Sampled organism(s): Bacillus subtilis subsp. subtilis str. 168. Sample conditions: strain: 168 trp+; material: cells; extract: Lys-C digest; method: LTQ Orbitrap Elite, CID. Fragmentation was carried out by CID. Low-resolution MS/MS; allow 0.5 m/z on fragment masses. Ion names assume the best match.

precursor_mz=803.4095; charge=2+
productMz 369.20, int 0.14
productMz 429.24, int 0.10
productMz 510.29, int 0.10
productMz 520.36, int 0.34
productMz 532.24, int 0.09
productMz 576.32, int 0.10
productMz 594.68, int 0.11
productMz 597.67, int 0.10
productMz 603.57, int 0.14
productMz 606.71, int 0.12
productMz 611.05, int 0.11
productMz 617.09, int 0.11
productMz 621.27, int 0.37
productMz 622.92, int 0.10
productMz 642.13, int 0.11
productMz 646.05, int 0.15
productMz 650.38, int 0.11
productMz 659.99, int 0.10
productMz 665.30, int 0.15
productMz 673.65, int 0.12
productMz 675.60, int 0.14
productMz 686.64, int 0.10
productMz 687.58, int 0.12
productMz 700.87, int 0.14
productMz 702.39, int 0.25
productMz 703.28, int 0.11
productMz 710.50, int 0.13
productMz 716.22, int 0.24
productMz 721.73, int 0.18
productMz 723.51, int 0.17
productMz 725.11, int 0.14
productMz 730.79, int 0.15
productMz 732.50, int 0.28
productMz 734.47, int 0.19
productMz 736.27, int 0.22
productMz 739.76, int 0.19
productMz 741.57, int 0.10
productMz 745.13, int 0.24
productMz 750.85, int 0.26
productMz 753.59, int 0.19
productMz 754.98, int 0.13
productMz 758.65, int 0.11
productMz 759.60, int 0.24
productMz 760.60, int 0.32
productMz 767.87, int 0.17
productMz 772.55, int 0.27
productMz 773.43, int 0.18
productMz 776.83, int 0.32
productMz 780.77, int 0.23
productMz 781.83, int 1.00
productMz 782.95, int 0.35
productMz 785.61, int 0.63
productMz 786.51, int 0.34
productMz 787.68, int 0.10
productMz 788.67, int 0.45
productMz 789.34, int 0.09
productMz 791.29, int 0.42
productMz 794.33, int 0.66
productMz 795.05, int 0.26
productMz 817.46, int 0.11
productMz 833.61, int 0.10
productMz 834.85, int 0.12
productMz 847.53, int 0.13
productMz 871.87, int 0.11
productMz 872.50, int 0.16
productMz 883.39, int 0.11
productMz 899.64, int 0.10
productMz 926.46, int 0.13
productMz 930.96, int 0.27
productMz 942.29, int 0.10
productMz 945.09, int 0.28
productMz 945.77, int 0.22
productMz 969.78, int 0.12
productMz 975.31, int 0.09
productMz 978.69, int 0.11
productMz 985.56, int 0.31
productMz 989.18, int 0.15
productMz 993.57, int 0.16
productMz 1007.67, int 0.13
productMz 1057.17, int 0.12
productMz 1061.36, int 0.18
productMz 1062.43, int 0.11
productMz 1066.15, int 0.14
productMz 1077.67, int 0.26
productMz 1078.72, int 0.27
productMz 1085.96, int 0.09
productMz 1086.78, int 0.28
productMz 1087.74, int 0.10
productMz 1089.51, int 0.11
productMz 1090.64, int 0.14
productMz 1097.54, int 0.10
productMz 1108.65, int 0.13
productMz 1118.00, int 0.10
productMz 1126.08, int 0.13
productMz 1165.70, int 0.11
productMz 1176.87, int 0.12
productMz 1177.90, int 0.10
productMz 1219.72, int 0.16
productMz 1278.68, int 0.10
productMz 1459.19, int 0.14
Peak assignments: 520.36 is y4+, 621.27 is y5+ +T, 734.47 is y6+ +L, 847.53 is y7+ +L, 1007.67 is y8+ +C(cam), 1108.65 is y9+ +T, 369.20 is b3+ +(carb)-VII, 759.60 is b6+ +ETC(cam), 872.50 is b7+ +L, 985.56 is b8+ +L, 1086.78 is b9+ +T, 741.57 is b6-H2O+, 794.33 is p-H2O++, 1087.74 is b9+ M+1
Likeliest peptide: (carb)-VIIETC(cam)LLTDEEK [90%]
Modified residues: carbamylation on the N-terminus and carbamidomethylation on C6; Chemical formula: C68H116N16O26S; Calculated mass: 1604.7967 Da; Precursor mass error: +4.8 ppm; Matched intensity: 18%; Cleavages seen: 7 of 12; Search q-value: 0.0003; Protein match: Deoxyribose-phosphate aldolase (deoC, P39121); Taxon: Bacillus subtilis; Order not fixed by the main ion series: V1-I3, D10-K13